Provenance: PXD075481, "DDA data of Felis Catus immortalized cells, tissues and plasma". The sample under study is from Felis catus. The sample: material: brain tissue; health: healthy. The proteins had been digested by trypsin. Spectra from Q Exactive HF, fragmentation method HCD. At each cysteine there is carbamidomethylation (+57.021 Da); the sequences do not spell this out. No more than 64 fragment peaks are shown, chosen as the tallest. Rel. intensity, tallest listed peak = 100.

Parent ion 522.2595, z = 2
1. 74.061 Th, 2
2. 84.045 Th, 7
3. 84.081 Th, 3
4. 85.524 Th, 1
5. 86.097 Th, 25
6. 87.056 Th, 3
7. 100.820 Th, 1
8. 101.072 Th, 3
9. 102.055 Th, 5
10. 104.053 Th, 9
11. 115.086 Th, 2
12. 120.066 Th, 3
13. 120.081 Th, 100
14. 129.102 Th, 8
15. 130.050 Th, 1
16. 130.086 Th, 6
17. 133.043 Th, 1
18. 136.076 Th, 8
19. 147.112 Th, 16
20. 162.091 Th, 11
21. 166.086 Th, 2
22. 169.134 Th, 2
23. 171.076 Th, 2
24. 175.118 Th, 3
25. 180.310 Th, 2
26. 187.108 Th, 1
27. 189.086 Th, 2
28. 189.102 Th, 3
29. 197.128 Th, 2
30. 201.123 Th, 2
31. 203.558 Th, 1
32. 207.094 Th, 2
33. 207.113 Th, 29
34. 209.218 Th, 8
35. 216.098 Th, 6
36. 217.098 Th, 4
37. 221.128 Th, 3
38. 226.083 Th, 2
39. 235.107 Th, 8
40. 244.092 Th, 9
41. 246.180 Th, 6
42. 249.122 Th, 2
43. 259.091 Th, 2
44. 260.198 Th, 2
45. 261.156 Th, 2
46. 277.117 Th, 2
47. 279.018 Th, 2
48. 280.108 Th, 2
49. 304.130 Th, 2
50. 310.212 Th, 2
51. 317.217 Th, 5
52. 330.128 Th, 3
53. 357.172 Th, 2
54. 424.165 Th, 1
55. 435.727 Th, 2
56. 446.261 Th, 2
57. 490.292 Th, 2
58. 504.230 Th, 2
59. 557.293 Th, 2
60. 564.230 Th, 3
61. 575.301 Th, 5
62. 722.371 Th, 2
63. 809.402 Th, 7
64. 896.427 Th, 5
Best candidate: FSSFEEAVK
Confidence in the match: confident
Modified residues: none | Molecular formula: C48H70N10O16 | Calculated mass: 1042.4971 Da | Precursor mass error: +7.0 ppm | Matched intensity: 62% | Species: Felis catus | Precursor neutral mass: 1042.504 Da | Order taken from the database: none
Interpreted peaks:
84.045: E-H2O immonium
84.081: K-NH3 immonium
102.055: E immonium
120.081: F immonium
129.102: y1-H2O
130.086: y1-NH3
147.112: y1
207.113: a2
217.098: b2-H2O
235.107: b2
246.180: y2
249.122: int FE-CO
259.091: int EE
277.117: int FE
304.130: b3-H2O
317.217: y3
330.128: int EEA
446.261: y4
557.293: y5-H2O
575.301: y5
722.371: y6
809.402: y7
896.427: y8